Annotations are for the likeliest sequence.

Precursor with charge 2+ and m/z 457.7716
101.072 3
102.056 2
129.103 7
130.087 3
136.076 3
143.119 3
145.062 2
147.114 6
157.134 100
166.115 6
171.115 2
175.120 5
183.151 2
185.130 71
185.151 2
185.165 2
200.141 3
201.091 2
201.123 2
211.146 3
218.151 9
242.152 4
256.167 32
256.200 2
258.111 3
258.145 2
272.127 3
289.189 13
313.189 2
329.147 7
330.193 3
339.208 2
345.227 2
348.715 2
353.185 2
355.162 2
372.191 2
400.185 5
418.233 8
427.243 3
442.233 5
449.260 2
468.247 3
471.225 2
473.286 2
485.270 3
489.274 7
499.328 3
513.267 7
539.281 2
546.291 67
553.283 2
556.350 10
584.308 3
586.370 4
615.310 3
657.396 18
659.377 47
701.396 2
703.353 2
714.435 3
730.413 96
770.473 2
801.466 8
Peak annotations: 102.056 [immonium E] | 129.103 [y_1-H2O] | 130.087 [y_1-NH3] | 143.119 [int. LG-CO] | 147.114 [y_1] | 157.134 [a_2] | 171.115 [int. LG] | 185.130 [b_2] | 200.141 [y_2-H2O] | 201.123 [y_2-NH3] | 218.151 [y_2] | 242.152 [int. ALG] | 256.167 [b_3] | 258.111 [int. GAE] | 272.127 [int. AEA] | 289.189 [y_3] | 313.189 [int. ALGA] | 329.147 [int. GAEA] | 330.193 [y_7^2] | 418.233 [y_4] | 449.260 [precursor-NH3^2] | 489.274 [y_5] | 546.291 [y_6] | 659.377 [y_7] | 730.413 [y_8]
Interpretation: ALALGAEAAK
Assignment confidence: 99%
Modifications: none
Molecular formula: C40H71N11O13
Theoretical neutral mass: 913.5233 Da
Precursor error: +5.9 ppm
Share of listed intensity explained: 79%
Cleavages seen: 8 of 9
Source protein: Indolepyruvate ferredoxin oxidoreductase (C3Y92_12345, A0A4P6I2B5)
Order not fixed by the main ion series: A1-L2

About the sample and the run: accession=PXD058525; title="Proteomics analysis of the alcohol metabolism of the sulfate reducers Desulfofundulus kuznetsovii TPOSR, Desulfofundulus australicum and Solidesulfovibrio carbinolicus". Recorded for this sample: material: cells; genotype: wild type; treatment: electron donor: ethanol; dose: 20 mM; medium: sulfate basal medium with cobalt and vitamin B12; time: mid-exponential phase. Proteins were subjected to digestion with trypsin. Fragmentation by HCD; spectra measured on Orbitrap Exploris 480.